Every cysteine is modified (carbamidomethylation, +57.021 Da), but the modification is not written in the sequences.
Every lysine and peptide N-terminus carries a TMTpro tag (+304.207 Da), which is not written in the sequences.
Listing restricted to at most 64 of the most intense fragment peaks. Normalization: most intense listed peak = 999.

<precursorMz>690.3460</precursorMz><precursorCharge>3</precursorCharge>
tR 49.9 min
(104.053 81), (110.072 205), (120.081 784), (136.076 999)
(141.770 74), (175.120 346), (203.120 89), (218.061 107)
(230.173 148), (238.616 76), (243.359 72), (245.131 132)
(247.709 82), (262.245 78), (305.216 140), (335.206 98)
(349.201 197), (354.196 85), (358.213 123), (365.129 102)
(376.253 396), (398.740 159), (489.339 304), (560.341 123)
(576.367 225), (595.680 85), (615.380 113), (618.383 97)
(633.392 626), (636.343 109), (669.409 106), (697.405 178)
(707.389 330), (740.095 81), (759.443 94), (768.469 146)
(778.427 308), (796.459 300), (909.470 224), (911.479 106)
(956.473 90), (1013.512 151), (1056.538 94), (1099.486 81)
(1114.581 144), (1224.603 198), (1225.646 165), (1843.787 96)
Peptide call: ALSGYCGFMAANLYAR [90%]
Molecular formula: C86[13C]7H142N22[15N]2O25S2 | Theoretical neutral mass: 2068.0195 Da | Intensity explained: 64% | From protein: Coatomer subunit beta (Copb1, Q9JIF7) | Taxon: Mus musculus | Measured neutral mass: 2068.016 Da | Stretches of unproven order: C6-G7, N12-A15
Explained peaks:
(104.053 81) [immonium M], (110.072 205) [?], (120.081 784) [immonium F], (136.076 999) [immonium Y]
(141.770 74) [?], (175.120 346) [y1], (203.120 89) [?], (218.061 107) [internal CG]
(230.173 148) [?], (238.616 76) [?], (243.359 72) [?], (245.131 132) [?]
(247.709 82) [?], (262.245 78) [?], (305.216 140) [cleaved tag], (335.206 98) [?]
(349.201 197) [?], (354.196 85) [y6^2], (358.213 123) [?], (365.129 102) [internal CGF]
(376.253 396) [b1], (398.740 159) [?], (489.339 304) [b2], (560.341 123) [?]
(576.367 225) [b3], (595.680 85) [?], (615.380 113) [b4-H2O], (618.383 97) [?]
(633.392 626) [b4], (636.343 109) [y5], (669.409 106) [?], (697.405 178) [?]
(707.389 330) [y6], (740.095 81) [?], (759.443 94) [?], (768.469 146) [?]
(778.427 308) [y7], (796.459 300) [b5], (909.470 224) [y8], (911.479 106) [?]
(956.473 90) [?], (1013.512 151) [b7], (1056.538 94) [y9], (1099.486 81) [?]
(1114.581 144) [?], (1224.603 198) [?], (1225.646 165) [?], (1843.787 96) [?]

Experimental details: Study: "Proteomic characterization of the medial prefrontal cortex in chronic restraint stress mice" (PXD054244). In terms of species, the sample is from Mus musculus. Sample conditions: material: medial prefrontal cortex. Enzyme: trypsin. Which instrument? Orbitrap Fusion Lumos.